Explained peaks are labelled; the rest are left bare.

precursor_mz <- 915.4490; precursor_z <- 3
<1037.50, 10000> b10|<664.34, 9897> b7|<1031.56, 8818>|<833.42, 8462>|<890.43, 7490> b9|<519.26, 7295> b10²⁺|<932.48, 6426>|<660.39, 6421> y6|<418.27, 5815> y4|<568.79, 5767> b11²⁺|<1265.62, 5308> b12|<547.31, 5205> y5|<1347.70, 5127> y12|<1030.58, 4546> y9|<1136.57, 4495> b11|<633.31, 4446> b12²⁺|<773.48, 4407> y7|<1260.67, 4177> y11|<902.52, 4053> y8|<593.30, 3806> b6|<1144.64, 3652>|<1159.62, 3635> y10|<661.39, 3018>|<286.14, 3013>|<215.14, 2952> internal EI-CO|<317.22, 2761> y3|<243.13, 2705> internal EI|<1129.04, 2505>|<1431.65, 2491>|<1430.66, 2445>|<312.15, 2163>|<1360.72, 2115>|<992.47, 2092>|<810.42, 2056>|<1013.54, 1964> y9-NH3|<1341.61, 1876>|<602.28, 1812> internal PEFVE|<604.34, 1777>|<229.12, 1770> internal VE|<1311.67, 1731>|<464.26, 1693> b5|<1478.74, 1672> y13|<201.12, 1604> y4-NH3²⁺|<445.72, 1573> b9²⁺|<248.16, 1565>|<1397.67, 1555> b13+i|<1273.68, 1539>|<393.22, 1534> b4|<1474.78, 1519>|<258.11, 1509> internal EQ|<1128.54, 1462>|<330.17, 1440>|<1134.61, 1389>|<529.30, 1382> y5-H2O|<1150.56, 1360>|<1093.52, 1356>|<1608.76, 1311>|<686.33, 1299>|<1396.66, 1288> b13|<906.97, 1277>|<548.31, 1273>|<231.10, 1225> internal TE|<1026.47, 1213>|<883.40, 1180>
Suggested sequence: AAIHAEAPEFVEMSTEQEILETGIK selected as M+1
Assignment confidence: 0.90
Theoretical neutral mass: 2742.3422 Da
Share of listed intensity explained: 64%
Cleavages seen: 18 of 24
Protein match: ATP synthase subunit beta (NEMVEDRAFT_v1g230667, A7SPP0)
Residues: 52-76
Residues the ladder does not order: A1-H4, P8-E9, G23-K25

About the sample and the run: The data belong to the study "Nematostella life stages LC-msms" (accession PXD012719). Sample from Nematostella vectensis. Digestion enzyme: trypsin. MS instrument: Q Exactive | fragmentation: HCD.